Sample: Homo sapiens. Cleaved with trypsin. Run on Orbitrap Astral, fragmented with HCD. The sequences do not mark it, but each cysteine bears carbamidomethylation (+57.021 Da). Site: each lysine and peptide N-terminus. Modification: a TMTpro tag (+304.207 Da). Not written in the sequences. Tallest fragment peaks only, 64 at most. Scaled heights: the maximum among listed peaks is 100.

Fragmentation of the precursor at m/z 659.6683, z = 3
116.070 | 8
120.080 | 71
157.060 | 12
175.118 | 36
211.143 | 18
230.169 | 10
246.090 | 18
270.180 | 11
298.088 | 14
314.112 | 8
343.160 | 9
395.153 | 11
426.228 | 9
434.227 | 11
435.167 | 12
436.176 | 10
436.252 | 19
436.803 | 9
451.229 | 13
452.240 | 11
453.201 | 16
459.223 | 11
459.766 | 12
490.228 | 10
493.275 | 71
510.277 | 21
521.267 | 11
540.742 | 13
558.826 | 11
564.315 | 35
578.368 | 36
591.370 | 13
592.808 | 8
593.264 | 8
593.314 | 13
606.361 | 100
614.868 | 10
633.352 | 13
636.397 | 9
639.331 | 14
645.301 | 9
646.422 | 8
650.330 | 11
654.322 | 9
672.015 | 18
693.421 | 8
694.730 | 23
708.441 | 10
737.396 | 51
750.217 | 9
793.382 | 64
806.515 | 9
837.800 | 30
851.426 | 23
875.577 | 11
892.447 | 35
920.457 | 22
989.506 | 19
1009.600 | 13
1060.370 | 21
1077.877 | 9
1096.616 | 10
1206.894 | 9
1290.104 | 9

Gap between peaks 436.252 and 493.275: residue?
For a gap of 57.023, the match is glycine (G), with residue mass 57.021.

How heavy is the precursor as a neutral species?
1975.983 Da, from (m/z − 1.00728) × 3.

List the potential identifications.
MGIMNSFVNDIFER
Estimated confidence: 99%
Could also be: none found

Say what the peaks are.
{"175.118": "y1", "451.229": "y3", "564.315": "y4", "793.382": "y6", "892.447": "y7", "436.252": "b1", "493.275": "b2", "606.361": "b3", "737.396": "b4", "920.457": "b6-H2O", "578.368": "a3", "246.090": "int. MN", "343.160": "int. NDI", "490.228": "int. NDIF", "120.080": "immonium F"}

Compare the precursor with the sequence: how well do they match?
Taking 659.6680 as the calculated m/z, the error equals +0.5 ppm.

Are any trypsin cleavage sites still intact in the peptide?
No missed sites.

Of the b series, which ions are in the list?
b1, b2, b3 and b4.

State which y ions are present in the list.
y1, y3, y4, y6 and y7.